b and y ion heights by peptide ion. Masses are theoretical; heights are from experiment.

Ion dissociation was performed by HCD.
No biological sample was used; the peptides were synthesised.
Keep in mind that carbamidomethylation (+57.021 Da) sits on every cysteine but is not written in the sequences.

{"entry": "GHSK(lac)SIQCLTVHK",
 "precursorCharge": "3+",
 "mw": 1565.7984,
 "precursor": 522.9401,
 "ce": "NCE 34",
 "peak_list": [[147.113,100,"y(1)"],[195.088,18,"b(2)"],[282.120,5,"b(3)"],[284.172,31,"y(2)"],[285.138,12,"b(5)++"],[383.240,8,"y(3)"],[482.236,23,"b(4)"],[484.288,17,"y(4)"],[569.268,36,"b(5)"],[592.790,12,"b(10)++"],[597.372,12,"y(5)"],[682.352,13,"b(6)"],[710.854,13,"b(12)++"]]}

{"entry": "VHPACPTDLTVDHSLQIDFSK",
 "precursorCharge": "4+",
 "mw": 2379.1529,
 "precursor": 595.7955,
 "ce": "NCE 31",
 "peak_list": [[147.113,15,"y(1)"],[234.145,3,"y(2)"],[237.135,60,"b(2)"],[248.624,1,"y(4)++"],[283.131,1,"b(5)++"],[331.658,1,"b(6)++"],[381.213,6,"y(3)"],[382.181,6,"b(7)++"],[405.224,3,"b(4)"],[496.237,13,"b(9)++"],[496.240,13,"y(4)"],[537.783,4,"y(9)++"],[565.255,14,"b(5)"],[595.296,100,"y(10)++"],[609.324,3,"y(5)"],[644.830,4,"y(11)++"],[659.319,1,"y(17)+++"],[695.354,16,"y(12)++"],[737.383,3,"y(6)"],[745.356,1,"b(20)+++"],[751.896,6,"y(13)++"],[809.410,6,"y(14)++"],[822.396,1,"b(15)++"],[850.467,4,"y(7)"],[859.933,3,"y(15)++"],[908.460,1,"y(16)++"],[937.499,2,"y(8)"],[1074.558,1,"y(9)"],[1189.585,1,"y(10)"],[1288.653,1,"y(11)"]]}

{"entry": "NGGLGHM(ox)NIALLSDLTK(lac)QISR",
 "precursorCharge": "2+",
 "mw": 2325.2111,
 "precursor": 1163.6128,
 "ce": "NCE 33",
 "peak_list": [[175.119,32,"y(1)"],[262.151,13,"y(2)"],[375.235,10,"y(3)"],[491.232,7,"b(10)++"],[503.294,8,"y(4)"],[703.410,11,"y(5)"],[804.457,9,"y(6)"],[917.541,50,"y(7)"],[964.517,7,"y(16)++"],[993.028,8,"y(17)++"],[1032.568,15,"y(8)"],[1106.591,11,"y(20)++"],[1119.600,67,"y(9)"],[1232.684,75,"y(10)"],[1345.769,65,"y(11)"],[1416.806,100,"y(12)"],[1529.890,20,"y(13)"],[1643.933,43,"y(14)"],[1790.968,6,"y(15)"]]}

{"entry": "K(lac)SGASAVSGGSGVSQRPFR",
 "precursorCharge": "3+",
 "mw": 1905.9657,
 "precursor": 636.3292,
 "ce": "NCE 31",
 "peak_list": [[175.119,12,"y(1)"],[288.155,28,"b(2)"],[337.179,1,"b(7)++"],[345.177,26,"b(3)"],[352.204,1,"y(5)++"],[395.720,1,"y(6)++"],[416.214,8,"b(4)"],[419.240,3,"y(3)"],[503.246,1,"b(5)"],[517.281,3,"y(9)++"],[545.791,3,"y(10)++"],[574.302,17,"y(11)++"],[617.818,23,"y(12)++"],[667.352,34,"y(13)++"],[673.352,1,"b(7)"],[702.871,27,"y(14)++"],[744.874,1,"b(16)++"],[746.387,57,"y(15)++"],[781.905,9,"y(16)++"],[793.400,1,"b(17)++"],[810.416,100,"y(17)++"],[817.405,4,"b(9)"],[853.932,78,"y(18)++"],[946.522,1,"y(8)"],[1090.575,1,"y(10)"],[1234.629,2,"y(12)"],[1332.639,1,"b(15)"]]}

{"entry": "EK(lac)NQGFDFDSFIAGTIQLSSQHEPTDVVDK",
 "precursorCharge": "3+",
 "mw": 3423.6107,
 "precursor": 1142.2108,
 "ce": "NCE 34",
 "peak_list": [[147.113,32,"y(1)"],[262.140,50,"y(2)"],[330.166,36,"b(2)"],[444.209,37,"b(3)"],[1427.182,30,"y(26)++"],[1483.178,94,"b(26)++"],[1491.212,100,"y(27)++"],[1548.233,27,"y(28)++"],[1582.246,21,"b(28)++"],[1582.771,25,"y(14)"],[1639.760,29,"b(29)++"]]}

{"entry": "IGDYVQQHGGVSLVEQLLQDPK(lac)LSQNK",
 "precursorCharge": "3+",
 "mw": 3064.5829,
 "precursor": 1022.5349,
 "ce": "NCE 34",
 "peak_list": [[147.113,9,"y(1)"],[171.113,6,"b(2)"],[261.156,23,"y(2)"],[286.140,12,"b(3)"],[389.214,6,"y(3)"],[443.753,4,"y(7)++"],[476.246,53,"y(4)"],[548.271,7,"b(5)"],[577.783,5,"b(11)++"],[589.330,26,"y(5)"],[621.299,7,"b(12)++"],[677.841,16,"b(13)++"],[791.897,5,"b(15)++"],[855.926,10,"b(16)++"],[886.499,100,"y(7)"],[912.468,7,"b(17)++"],[941.448,11,"b(8)"],[998.469,6,"b(9)"],[1001.526,37,"y(8)"],[1129.585,25,"y(9)"],[1154.559,16,"b(11)"],[1241.591,14,"b(12)"],[1242.669,29,"y(10)"],[1354.675,16,"b(13)"],[1453.743,15,"b(14)"],[1582.786,10,"b(15)"],[1612.854,5,"y(13)"],[1710.845,8,"b(16)"]]}

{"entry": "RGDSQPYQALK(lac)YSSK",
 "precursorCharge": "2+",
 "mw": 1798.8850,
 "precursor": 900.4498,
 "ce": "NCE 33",
 "peak_list": [[147.113,42,"y(1)"],[234.145,54,"y(2)"],[321.177,100,"y(3)"],[329.157,43,"b(3)"],[402.685,10,"b(7)++"],[416.189,11,"b(4)"],[466.715,15,"b(8)++"],[484.240,79,"y(4)"],[502.233,43,"b(9)++"],[544.247,60,"b(5)"],[684.356,41,"y(5)"],[797.440,21,"y(6)"],[804.363,19,"b(7)"],[868.477,17,"y(7)"],[932.422,28,"b(8)"],[996.536,10,"y(8)"],[1003.459,59,"b(9)"],[1116.543,99,"b(10)"],[1256.652,21,"y(10)"],[1316.659,76,"b(11)"],[1479.723,17,"b(12)"],[1566.755,24,"b(13)"],[1653.787,12,"b(14)"]]}

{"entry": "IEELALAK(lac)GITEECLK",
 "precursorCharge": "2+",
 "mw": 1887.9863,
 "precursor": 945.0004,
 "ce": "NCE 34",
 "peak_list": [[147.113,22,"y(1)"],[243.134,100,"b(2)"],[260.197,12,"y(2)"],[372.177,83,"b(3)"],[485.261,15,"b(4)"],[556.298,29,"b(5)"],[669.382,4,"b(6)"],[949.466,19,"y(8)"]]}

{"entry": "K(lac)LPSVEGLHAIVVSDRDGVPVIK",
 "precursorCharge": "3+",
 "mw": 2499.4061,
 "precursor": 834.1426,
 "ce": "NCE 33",
 "peak_list": [[147.113,11,"y(1)"],[260.197,10,"y(2)"],[314.207,17,"b(2)"],[359.265,1,"y(3)"],[442.272,2,"y(8)++"],[456.318,23,"y(4)"],[612.408,4,"y(6)"],[734.430,7,"y(14)++"],[802.960,14,"y(15)++"],[859.502,5,"y(16)++"],[883.536,6,"y(8)"],[888.012,14,"y(17)++"],[952.534,20,"y(18)++"],[998.563,3,"y(9)"],[1002.068,10,"y(19)++"],[1023.055,1,"b(19)++"],[1045.584,13,"y(20)++"],[1085.595,18,"y(10)"],[1094.110,100,"y(21)++"],[1150.652,2,"y(22)++"],[1184.663,10,"y(11)"],[1283.732,14,"y(12)"],[1396.816,12,"y(13)"],[1467.853,12,"y(14)"],[1604.912,8,"y(15)"],[1775.017,2,"y(17)"]]}

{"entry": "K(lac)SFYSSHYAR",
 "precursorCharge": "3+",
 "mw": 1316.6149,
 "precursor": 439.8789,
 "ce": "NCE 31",
 "peak_list": [[175.119,100,"y(1)"],[246.156,17,"y(2)"],[273.643,27,"y(4)++"],[288.155,31,"b(2)"],[299.647,27,"b(4)++"],[317.159,13,"y(5)++"],[360.675,65,"y(6)++"],[409.219,85,"y(3)"],[435.224,25,"b(3)"],[442.206,50,"y(7)++"],[515.741,37,"y(8)++"],[546.278,29,"y(4)"],[559.257,53,"y(9)++"],[598.287,5,"b(4)"],[633.310,55,"y(5)"],[685.319,1,"b(5)"],[720.342,71,"y(6)"],[883.406,66,"y(7)"]]}

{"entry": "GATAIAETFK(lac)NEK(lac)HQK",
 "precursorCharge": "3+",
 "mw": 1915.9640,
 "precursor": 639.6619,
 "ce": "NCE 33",
 "peak_list": [[129.066,21,"b(2)"],[147.113,41,"y(1)"],[230.114,41,"b(3)"],[275.171,23,"y(2)"],[301.151,33,"b(4)"],[371.198,5,"y(5)++"],[412.230,49,"y(3)"],[414.235,5,"b(5)"],[528.278,17,"y(7)++"],[601.812,34,"y(8)++"],[612.346,26,"y(4)"],[652.336,50,"y(9)++"],[716.857,27,"y(10)++"],[741.389,23,"y(5)"],[752.376,100,"y(11)++"],[753.378,30,"b(13)++"],[808.918,39,"y(12)++"],[844.436,17,"y(13)++"],[855.432,80,"y(6)"],[894.960,4,"y(14)++"],[1055.548,69,"y(7)"],[1202.616,34,"y(8)"],[1303.664,34,"y(9)"],[1432.707,12,"y(10)"],[1503.744,12,"y(11)"]]}

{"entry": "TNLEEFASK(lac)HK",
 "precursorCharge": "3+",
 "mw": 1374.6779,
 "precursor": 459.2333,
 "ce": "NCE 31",
 "peak_list": [[147.113,37,"y(1)"],[216.098,69,"b(2)"],[242.648,2,"y(3)++"],[284.172,45,"y(2)"],[286.164,21,"y(4)++"],[321.682,6,"y(5)++"],[329.182,17,"b(3)"],[395.216,24,"y(6)++"],[459.738,100,"y(7)++"],[484.288,19,"y(3)"],[524.259,20,"y(8)++"],[571.320,46,"y(4)"],[580.801,31,"y(9)++"],[637.822,6,"y(10)++"],[642.357,56,"y(5)"],[789.425,24,"y(6)"],[892.405,1,"b(8)"],[918.468,24,"y(7)"],[1047.510,9,"y(8)"]]}